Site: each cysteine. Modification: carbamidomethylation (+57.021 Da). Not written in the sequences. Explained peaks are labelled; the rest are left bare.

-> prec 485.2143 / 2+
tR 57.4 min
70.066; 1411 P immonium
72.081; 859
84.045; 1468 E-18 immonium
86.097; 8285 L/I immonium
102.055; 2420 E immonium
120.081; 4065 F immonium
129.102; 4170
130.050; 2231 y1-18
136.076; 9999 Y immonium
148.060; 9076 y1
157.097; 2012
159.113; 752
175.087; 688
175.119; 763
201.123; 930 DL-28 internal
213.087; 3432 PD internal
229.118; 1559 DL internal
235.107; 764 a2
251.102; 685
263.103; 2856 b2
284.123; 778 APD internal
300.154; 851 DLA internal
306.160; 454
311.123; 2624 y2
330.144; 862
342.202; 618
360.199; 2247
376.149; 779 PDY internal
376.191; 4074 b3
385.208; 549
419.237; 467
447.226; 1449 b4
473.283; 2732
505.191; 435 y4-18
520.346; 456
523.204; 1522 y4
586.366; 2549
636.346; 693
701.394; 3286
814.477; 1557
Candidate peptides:
#1 FDLAPDYE (99%)
Modifications: none
Error: +1.4 ppm
Matched intensity: 70%
Backbone bonds with an ion: 5 of 7
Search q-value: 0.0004
Taxon: Psylliodes chrysocephalus
Neutral mass: 968.414 Da
Order not shown by the fragments: F1-D2, P5-D6
Likely interfering peptide: GVLDLLANR (2+), giving b2 157.10, y1 175.12, y3 360.20, b4 385.21, y4 473.28, y5 586.37, y6 701.39, y7 814.48

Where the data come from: This one is from Psylliodes chrysocephalus. Protein digestion was performed with trypsin. The measurements used Q Exactive as the mass spectrometer and HCD for fragmentation.